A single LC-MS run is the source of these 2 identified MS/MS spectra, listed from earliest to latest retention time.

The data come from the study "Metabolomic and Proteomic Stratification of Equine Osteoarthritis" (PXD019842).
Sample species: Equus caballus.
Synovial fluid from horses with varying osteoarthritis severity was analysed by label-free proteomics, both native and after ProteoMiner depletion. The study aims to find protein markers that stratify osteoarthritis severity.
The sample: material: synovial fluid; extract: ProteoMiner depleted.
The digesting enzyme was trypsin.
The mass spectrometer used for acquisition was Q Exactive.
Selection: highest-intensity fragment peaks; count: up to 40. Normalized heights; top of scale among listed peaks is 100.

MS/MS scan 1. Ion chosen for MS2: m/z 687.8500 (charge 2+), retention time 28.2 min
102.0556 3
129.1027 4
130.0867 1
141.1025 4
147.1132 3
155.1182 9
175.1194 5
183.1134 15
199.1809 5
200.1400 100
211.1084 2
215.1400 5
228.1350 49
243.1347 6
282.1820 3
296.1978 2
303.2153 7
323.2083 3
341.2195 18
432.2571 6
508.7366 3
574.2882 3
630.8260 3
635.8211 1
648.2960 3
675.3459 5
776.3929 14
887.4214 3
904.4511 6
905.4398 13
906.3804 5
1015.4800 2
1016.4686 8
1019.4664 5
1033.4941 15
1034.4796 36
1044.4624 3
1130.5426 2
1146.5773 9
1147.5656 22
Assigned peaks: 147.1132 (y1+ +K) | 303.2153 (y2+ +R) | 432.2571 (y3+ +E) | 675.3459 (y5+ +NE) | 776.3929 (y6+ +T) | 905.4398 (y7+ +Q(deam)) | 1034.4796 (y8+ +E) | 1147.5656 (y9+ +I) | 574.2882 (y9++) | 630.8260 (y10++ +L) | 228.1350 (b2+ +NL) | 341.2195 (b3+ +I) | 129.1027 (y1-H2O+) | 130.0867 (y1-NH3+) | 887.4214 (y7-H2O+) | 1016.4686 (y8-H2O+) | 508.7366 (y8-H2O++) | 1130.5426 (y9-NH3+) | 211.1084 (b2-NH3+) | 323.2083 (b3-H2O+) | 200.1400 (a2+) | 215.1400 (int. IE-CO) | 243.1347 (int. IE) | 102.0556 (imm(E))
Rank 1: NLIEQ(deam)TNEERK
Match confidence: almost certain, 98%
Molecular formula: C56H95N17O23
Matched intensity: 77%
Observed mass: 1373.685 Da

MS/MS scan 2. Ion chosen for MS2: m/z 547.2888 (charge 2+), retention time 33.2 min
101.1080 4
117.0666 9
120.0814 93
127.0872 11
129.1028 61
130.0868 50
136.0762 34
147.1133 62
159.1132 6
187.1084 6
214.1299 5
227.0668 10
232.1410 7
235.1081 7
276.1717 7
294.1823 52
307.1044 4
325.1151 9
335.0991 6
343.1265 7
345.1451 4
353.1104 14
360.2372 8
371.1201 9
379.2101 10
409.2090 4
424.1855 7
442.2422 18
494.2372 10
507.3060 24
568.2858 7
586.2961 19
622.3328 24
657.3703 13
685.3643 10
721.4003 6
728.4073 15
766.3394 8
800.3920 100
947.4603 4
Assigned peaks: 147.1133 (y1+ +K) | 294.1823 (y2+ +F) | 409.2090 (y3+ +D) | 214.1299 (b1+ +(cam)-R) | 442.2422 (b3+ +LD) | 586.2961 (b5+ +GS) | 685.3643 (b6+ +V) | 800.3920 (b7+ +D) | 947.4603 (b8+ +F) | 129.1028 (y1-H2O+) | 130.0868 (y1-NH3+) | 276.1717 (y2-H2O+) | 568.2858 (b5-H2O+) | 657.3703 (a6+) | 159.1132 (int. SV-CO) | 187.1084 (int. SV) | 101.1080 (imm(K)) | 120.0814 (imm(F))
Rank 1: (cam)-RLDGSVDFK
Match confidence: highly likely, 85%
Could also be: another sequence or form (less likely, 15%)
Molecular formula: C47H76N14O16
Matched intensity: 68%
Observed mass: 1092.563 Da